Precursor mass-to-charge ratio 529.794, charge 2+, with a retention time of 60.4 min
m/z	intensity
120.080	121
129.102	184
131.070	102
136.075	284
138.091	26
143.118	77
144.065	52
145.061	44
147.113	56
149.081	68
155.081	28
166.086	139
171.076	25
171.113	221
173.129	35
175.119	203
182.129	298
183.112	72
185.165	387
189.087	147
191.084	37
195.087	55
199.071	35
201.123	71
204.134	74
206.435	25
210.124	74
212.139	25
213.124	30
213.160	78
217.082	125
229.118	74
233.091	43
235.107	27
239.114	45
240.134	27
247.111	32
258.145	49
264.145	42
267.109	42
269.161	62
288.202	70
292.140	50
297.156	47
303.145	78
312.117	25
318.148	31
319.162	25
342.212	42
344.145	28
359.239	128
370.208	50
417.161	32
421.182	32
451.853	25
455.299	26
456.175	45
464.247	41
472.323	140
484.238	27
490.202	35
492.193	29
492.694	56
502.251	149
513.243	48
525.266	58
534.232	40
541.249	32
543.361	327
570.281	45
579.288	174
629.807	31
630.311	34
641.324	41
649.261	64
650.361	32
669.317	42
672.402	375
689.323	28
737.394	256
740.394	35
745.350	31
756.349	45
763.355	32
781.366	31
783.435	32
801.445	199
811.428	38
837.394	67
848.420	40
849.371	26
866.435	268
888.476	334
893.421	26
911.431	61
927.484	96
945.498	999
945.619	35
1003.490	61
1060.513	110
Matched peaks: 175.119 = y1 +R | 288.202 = y2 +L | 359.239 = y3 +A | 472.323 = y4 +L | 543.361 = y5 +A | 672.402 = y6 +E | 801.445 = y7 +E | 888.476 = y8 +S | 945.498 = y9 +G | 171.113 = b2 +IG | 258.145 = b3 +S | 342.212 = y3-17 | 455.299 = y4-17 | 783.435 = y7-18 | 927.484 = y9-18 | 464.247 = y9-18^2 | 240.134 = b3-18 | 143.118 = a2 | 417.161 = int. SEEA
Proposed peptides: {"IGSEEALALR": "99%"}
PTMs: none; Monoisotopic mass: 1057.5768 Da; Share of listed intensity explained: 38%; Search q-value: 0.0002; Measured neutral mass: 1057.573 Da

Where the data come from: Sample origin: Marchantia polymorpha. Proteins were digested with trypsin. Mass spectrometer Orbitrap Exploris 480, fragmentation HCD.